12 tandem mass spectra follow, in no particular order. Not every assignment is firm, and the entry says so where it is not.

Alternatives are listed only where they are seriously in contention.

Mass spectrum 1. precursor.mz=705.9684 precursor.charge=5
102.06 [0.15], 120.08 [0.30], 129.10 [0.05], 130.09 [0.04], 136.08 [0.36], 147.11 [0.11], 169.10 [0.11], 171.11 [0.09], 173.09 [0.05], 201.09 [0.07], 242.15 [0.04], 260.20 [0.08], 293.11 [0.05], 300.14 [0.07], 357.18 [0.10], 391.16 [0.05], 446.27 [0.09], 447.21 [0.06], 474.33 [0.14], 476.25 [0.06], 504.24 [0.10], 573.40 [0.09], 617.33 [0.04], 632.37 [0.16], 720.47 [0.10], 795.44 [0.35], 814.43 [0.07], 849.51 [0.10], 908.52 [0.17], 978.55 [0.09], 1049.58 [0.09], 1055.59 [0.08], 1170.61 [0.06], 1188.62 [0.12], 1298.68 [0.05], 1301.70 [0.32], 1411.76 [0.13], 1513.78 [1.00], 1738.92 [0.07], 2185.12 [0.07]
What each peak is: b13 at 1513.78, imm. Y at 136.08, b11 at 1301.70, imm. F at 120.08, imm. E at 102.06, y4 at 474.33, b10 at 1188.62, internal PA at 169.10, y1 at 147.11, internal LEN at 357.18, y7 at 849.51, y6 at 720.47, y9 at 1049.58, y8 at 978.55, y5 at 573.40, y2 at 260.20, internal PAM at 300.14, b19 at 2185.12, internal EA at 201.09, b15 at 1738.92, internal PAMF at 447.21, b10-H2O at 1170.61, y1-H2O at 129.10, internal EA-CO at 173.09, internal YE at 293.11, y1-NH3 at 130.09
Candidates, best first:
- YRDGRLENIAIPDPKPAMFYEAEEFVTLIK (prob. 90%)
Calculated monoisotopic mass: 3524.8014 Da
Matched intensity: 72%
Cleavages seen: 13 of 29
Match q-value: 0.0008

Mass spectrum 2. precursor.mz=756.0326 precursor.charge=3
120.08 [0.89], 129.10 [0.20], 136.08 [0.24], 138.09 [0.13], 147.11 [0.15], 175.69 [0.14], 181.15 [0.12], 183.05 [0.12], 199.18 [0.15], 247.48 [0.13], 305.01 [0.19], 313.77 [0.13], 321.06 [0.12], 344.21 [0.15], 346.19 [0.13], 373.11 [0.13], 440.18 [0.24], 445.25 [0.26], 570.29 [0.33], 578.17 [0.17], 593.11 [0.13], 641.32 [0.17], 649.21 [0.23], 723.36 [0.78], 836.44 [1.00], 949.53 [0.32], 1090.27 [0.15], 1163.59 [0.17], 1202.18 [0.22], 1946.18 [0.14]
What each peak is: y7 at 836.44, imm. F at 120.08, y6 at 723.36, b5 at 570.29, y8 at 949.53, y4 at 445.25, b4-NH3 at 440.18, b6 at 641.32, y3 at 346.19
Candidates, best first:
- QQAEIAM(ox)DEADVIIFMVNGR (prob. 90%)
Calculated monoisotopic mass: 2265.0770 Da
Matched intensity: 55%
Cleavages seen: 7 of 19
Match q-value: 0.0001

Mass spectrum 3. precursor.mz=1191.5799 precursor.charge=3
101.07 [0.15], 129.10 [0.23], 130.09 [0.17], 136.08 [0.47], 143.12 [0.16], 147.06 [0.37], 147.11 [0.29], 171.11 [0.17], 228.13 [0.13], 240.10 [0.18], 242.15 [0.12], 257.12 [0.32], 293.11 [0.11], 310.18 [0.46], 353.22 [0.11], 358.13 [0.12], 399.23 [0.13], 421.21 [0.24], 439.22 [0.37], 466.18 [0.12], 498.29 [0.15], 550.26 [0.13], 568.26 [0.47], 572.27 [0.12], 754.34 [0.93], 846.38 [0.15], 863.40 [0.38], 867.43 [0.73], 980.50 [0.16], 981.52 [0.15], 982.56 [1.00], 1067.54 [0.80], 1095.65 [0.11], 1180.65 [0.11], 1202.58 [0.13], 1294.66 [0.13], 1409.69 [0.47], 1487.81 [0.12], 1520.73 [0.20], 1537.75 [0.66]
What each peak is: y5 at 754.34, y8 at 1067.54, y6 at 867.43, y12 at 1537.75, imm. Y at 136.08, y11 at 1409.69, y4 at 568.26, y2 at 310.18, b7 at 863.40, y3 at 439.22, internal QQ at 257.12, y1 at 147.11, y3-H2O at 421.21, y1-H2O at 129.10, y12-NH3 at 1520.73, y1-NH3 at 130.09, b2 at 171.11, y7 at 980.50, a2 at 143.12, imm. Q at 101.07, b7-NH3 at 846.38, y10 at 1294.66, y4-H2O at 550.26, b10 at 1202.58, internal VQ at 228.13, internal IQ at 242.15, internal EY at 293.11
Candidates, best first:
- GILC[+71.0371]YQNPEISDIQQYVQDNLSLLWEEYK (prob. 90%)

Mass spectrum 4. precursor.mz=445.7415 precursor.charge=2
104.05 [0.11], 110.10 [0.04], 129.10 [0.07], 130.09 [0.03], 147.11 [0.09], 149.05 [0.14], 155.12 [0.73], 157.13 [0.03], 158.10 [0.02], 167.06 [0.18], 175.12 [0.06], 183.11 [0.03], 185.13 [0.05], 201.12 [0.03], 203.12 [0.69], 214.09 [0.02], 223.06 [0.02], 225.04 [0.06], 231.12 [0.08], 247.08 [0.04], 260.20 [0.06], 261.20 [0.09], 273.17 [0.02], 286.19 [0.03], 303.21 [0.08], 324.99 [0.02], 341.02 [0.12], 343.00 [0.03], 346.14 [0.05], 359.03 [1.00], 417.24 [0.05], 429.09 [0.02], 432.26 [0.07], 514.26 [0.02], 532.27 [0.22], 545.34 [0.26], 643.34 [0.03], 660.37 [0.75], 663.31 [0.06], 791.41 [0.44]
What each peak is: y5 at 660.37, a2 at 203.12, y6 at 791.41, y4 at 545.34, imm. M at 104.05, y1 at 147.11, b2 at 231.12, y2 at 303.21, y1-H2O at 129.10, y3 at 432.26, b3 at 346.14, internal MD at 247.08, y1-NH3 at 130.09, y5-NH3 at 643.34, y2-NH3 at 286.19, internal DIER at 514.26, y4 2+ at 273.17
Candidates, best first:
- VMDIERK (prob. 99%)
Calculated monoisotopic mass: 889.4691 Da
Matched intensity: 48%
Cleavages seen: 6 of 6
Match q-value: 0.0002

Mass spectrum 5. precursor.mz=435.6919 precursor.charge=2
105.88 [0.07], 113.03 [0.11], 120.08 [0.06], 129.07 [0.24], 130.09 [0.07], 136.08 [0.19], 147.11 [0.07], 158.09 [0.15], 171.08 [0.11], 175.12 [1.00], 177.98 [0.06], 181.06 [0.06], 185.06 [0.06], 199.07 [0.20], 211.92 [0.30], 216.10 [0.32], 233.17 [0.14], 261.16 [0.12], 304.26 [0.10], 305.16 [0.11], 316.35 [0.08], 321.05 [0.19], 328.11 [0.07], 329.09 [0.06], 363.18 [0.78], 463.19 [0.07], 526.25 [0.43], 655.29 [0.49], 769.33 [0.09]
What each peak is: y1 at 175.12, y3 at 363.18, y5 at 655.29, y4 at 526.25, b2 at 216.10, b2-NH3 at 199.07, imm. Y at 136.08, y1-NH3 at 158.09, y6 at 769.33, b3-NH3 at 328.11
Candidates, best first:
- TNEYGMR (prob. 99%)
Calculated monoisotopic mass: 869.3702 Da
Matched intensity: 64%
Cleavages seen: 5 of 6
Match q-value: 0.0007

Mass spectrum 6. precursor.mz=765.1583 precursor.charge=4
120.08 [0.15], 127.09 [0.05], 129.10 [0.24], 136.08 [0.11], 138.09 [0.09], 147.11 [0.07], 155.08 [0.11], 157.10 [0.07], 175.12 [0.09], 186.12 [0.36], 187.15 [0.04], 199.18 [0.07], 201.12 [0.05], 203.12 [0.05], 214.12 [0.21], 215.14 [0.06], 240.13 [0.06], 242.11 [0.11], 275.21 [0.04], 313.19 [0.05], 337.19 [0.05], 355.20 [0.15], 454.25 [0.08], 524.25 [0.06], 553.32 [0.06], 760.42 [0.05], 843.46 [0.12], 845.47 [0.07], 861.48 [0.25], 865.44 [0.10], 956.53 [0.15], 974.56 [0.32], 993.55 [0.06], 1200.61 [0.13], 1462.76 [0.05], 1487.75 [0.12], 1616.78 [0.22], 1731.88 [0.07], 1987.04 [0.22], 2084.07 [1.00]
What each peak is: y19 at 2084.07, b3-H2O 2+ at 186.12, b8 at 974.56, b7 at 861.48, y18 at 1987.04, y14 at 1616.78, imm. F at 120.08, internal IPGS at 355.20, y11 at 1200.61, b7-H2O at 843.46, y13 at 1487.75, internal PG at 155.08, internal PGS at 242.11, y15 2+ at 865.44, y1 at 175.12, y4 at 454.25, y5 at 553.32, internal TI at 215.14, b6 at 760.42, internal SL at 201.12, internal PG-CO at 127.09, internal TI-CO at 187.15
Candidates, best first:
- KLFELETIPGSLIEC[+71.0371]IAEGDKFVAHAR (prob. 90%)

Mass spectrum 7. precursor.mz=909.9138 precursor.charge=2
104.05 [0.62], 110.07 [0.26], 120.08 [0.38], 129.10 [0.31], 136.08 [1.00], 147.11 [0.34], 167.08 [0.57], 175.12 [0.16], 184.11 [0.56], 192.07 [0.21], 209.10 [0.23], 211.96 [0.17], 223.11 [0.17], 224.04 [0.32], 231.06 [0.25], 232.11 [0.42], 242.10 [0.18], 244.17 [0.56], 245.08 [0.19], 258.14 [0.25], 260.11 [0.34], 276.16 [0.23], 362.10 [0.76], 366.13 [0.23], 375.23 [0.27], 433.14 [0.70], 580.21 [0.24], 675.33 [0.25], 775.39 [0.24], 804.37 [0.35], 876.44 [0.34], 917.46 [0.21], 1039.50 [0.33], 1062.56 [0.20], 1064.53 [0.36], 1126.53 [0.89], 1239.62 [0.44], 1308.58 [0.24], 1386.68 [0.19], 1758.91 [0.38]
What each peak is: imm. Y at 136.08, y11 at 1126.53, b3 at 362.10, b4 at 433.14, imm. M at 104.05, y2 at 244.17, y12 at 1239.62, imm. F at 120.08, y1 at 147.11, y9 at 876.44, y10 at 1039.50, y1-H2O at 129.10, b2 at 231.06, b5 at 580.21, y8 at 775.39, y13 at 1386.68
Candidates, best first:
- DDMAFLSYTSGTTGQPK (prob. 99%)
Calculated monoisotopic mass: 1817.8142 Da
Matched intensity: 53%
Cleavages seen: 10 of 16
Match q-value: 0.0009

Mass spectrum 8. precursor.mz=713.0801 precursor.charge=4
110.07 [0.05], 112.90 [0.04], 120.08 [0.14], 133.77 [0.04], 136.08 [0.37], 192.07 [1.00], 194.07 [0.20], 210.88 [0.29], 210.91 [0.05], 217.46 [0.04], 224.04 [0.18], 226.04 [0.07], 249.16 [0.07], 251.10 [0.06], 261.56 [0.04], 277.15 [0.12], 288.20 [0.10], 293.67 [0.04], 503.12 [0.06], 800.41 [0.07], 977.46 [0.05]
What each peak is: imm. Y at 136.08, imm. F at 120.08, y2 at 288.20, a2 at 251.10, y8 at 977.46, imm. H at 110.07
Candidates, best first:
- YDISIC[+71.0371]TFGHAGDGNLHPTC[+71.0371]TTDIR (prob. 60%)

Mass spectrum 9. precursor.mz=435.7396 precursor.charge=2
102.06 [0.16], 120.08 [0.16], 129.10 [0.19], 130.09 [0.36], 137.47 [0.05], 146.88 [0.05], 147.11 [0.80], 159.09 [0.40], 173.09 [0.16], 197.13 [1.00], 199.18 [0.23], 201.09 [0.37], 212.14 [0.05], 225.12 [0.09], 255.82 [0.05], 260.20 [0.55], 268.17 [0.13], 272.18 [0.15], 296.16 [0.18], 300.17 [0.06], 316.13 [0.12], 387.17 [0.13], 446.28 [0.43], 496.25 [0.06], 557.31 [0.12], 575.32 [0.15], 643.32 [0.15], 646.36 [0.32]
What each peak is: a2 at 197.13, y1 at 147.11, y2 at 260.20, y3 at 446.28, imm. W at 159.09, internal AE at 201.09, y1-NH3 at 130.09, y5 at 646.36, y1-H2O at 129.10, b3 at 296.16, internal AE-CO at 173.09, imm. E at 102.06, internal WL-CO at 272.18, y4 at 575.32, a3 at 268.17, internal AEW at 387.17, internal EW at 316.13, y4-H2O at 557.31, b2 at 225.12, internal WL at 300.17
Candidates, best first:
- (pyro)-QLAEWLK (prob. 99%)
Calculated monoisotopic mass: 869.4647 Da
Matched intensity: 88%
Cleavages seen: 5 of 6
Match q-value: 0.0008

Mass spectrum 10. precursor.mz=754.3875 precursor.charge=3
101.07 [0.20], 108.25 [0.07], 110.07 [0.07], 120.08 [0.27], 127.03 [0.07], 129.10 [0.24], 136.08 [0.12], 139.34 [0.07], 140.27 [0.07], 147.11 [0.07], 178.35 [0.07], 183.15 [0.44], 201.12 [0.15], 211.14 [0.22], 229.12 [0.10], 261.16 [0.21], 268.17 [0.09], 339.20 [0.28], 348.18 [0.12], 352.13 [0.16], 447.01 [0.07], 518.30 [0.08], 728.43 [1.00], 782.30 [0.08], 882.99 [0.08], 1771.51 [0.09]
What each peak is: y7 at 728.43, internal PI-CO at 183.15, internal PIQ at 339.20, imm. F at 120.08, y1-H2O at 129.10, internal PI at 211.14, y2 at 261.16, imm. Q at 101.07, b3 at 352.13, internal LS at 201.12, y3 at 348.18, internal PLG at 268.17, y5 at 518.30, b7 at 782.30, y1 at 147.11
Candidates, best first:
- M(ox)GFEEATPIQAQTIPLGLSNK (prob. 90%)
Calculated monoisotopic mass: 2260.1409 Da
Matched intensity: 80%
Cleavages seen: 7 of 20
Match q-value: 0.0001

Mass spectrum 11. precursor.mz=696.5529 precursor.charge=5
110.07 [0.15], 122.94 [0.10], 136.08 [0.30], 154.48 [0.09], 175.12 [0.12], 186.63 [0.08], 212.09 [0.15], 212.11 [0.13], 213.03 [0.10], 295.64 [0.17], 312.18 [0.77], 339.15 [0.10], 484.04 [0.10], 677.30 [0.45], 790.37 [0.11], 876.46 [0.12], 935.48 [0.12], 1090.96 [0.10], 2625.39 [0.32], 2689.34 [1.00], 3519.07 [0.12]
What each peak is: b22 at 2689.34, y2 at 312.18, y5 at 677.30, imm. Y at 136.08, y4 2+ at 295.64, imm. H at 110.07, y1 at 175.12, y6 at 790.37, y5 2+ at 339.15
Candidates, best first:
- IQLRPVAIDEERFENRPMM(ox)YIALSYDHR (prob. 30%)
- IQLRPVAIDEERFENRPM(ox)MYIALSYDHR (prob. 25%)

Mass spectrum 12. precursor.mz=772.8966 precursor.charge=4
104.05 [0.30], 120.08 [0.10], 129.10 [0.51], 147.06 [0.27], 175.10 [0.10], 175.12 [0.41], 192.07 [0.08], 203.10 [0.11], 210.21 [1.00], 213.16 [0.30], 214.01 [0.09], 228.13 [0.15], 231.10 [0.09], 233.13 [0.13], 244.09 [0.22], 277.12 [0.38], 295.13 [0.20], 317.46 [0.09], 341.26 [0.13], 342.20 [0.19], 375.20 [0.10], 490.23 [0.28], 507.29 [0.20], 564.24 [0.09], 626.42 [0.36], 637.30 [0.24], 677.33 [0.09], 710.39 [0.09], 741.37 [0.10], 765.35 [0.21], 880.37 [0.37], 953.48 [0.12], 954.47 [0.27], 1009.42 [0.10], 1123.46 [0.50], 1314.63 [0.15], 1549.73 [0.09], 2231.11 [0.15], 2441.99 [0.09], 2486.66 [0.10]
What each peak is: y9 at 1123.46, y1 at 175.12, y7 at 880.37, b6 at 626.42, imm. M at 104.05, y4 at 490.23, y26 3+ at 954.47, y5 at 637.30, y6 at 765.35, b3 at 341.26, imm. F at 120.08, y8 at 1009.42, y3 at 375.20
Candidates, best first:
- KVILTAPGKNEDVTIVMGVNEDQFDAER (prob. 90%)
Calculated monoisotopic mass: 3087.5547 Da
Matched intensity: 39%
Cleavages seen: 11 of 27
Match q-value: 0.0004

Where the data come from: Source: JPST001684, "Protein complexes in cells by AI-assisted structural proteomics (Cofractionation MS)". Species of origin: Bacillus subtilis subsp. subtilis str. 168. Digestion was done with trypsin. These spectra were measured on Q Exactive.